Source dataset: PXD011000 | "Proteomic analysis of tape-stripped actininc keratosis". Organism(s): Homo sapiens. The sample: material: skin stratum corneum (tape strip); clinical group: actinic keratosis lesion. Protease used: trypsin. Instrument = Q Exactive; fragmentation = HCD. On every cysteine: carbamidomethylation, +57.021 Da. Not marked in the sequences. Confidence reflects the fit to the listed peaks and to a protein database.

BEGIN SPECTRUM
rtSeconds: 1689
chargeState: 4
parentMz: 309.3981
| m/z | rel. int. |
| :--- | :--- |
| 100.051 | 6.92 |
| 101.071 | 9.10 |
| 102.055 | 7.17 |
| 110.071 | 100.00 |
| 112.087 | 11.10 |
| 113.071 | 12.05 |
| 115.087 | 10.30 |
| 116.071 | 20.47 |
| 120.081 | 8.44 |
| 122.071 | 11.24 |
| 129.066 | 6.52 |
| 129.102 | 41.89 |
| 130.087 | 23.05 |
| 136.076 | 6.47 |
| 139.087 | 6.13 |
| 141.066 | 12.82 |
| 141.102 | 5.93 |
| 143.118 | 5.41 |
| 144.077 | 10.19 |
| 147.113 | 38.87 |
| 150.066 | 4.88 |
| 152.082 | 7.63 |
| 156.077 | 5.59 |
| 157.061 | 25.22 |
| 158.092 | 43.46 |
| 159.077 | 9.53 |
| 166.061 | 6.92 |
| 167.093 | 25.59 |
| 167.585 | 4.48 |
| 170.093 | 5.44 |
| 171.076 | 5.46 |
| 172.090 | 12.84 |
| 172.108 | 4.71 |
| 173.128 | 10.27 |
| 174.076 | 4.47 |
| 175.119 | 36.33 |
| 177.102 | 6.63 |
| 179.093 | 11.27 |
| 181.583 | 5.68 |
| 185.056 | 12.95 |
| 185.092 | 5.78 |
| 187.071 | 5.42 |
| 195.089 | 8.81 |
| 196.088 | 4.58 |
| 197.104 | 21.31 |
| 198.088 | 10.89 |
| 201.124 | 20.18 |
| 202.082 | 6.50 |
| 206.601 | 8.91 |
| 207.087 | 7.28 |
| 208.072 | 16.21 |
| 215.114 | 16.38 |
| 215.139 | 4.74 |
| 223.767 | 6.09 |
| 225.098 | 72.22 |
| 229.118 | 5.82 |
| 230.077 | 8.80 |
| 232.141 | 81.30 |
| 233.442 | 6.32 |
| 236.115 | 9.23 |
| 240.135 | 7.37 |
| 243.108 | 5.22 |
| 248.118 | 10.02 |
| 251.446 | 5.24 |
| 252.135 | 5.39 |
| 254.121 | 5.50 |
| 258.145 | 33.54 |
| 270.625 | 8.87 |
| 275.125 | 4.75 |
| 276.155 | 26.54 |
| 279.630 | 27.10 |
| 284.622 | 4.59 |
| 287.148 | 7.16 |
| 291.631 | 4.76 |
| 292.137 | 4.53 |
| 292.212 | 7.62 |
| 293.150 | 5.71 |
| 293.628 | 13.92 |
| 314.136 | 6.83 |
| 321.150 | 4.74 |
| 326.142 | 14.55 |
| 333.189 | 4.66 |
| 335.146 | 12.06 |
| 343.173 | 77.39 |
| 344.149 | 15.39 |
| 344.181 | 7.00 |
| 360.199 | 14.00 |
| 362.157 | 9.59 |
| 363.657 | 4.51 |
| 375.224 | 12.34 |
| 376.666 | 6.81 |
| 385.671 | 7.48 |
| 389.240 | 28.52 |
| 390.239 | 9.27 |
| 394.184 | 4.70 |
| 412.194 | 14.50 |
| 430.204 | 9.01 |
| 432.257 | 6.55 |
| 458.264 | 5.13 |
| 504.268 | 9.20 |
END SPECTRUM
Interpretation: SHHSHTTSQGR
Certainty: near certain
Monoisotopic mass: 1233.5599 Da; Error: +2.7 ppm; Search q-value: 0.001; Protein match: Filaggrin (FLG, P20930); Specificity: one end was not made by the enzyme; Residues whose order the peaks leave open: S1-H2, S4-H5, T7-S8
Interpreted peaks: 110.071 = imm H, 232.141 = y(2), 343.173 = y(3)-NH3, 225.098 = b(2), 158.092 = y(1)-NH3, 175.119 = y(1), 197.104 = a(2), 215.114 = y(2)-NH3, 344.149 = b(6)^2, 412.194 = precursor^3, 360.199 = y(3), 293.628 = b(5)^2, 172.090 = y(3)-NH3^2, 335.146 = b(9)^3, 112.087 = imm R-NH3, 362.157 = b(3), 101.071 = imm Q, 430.204 = y(4)-NH3, 385.671 = b(7)-H2O^2, 207.087 = b(2)-H2O, 181.583 = b(3)^2, 275.125 = internal-HH, 284.622 = b(5)-H2O^2, 196.088 = b(5)^3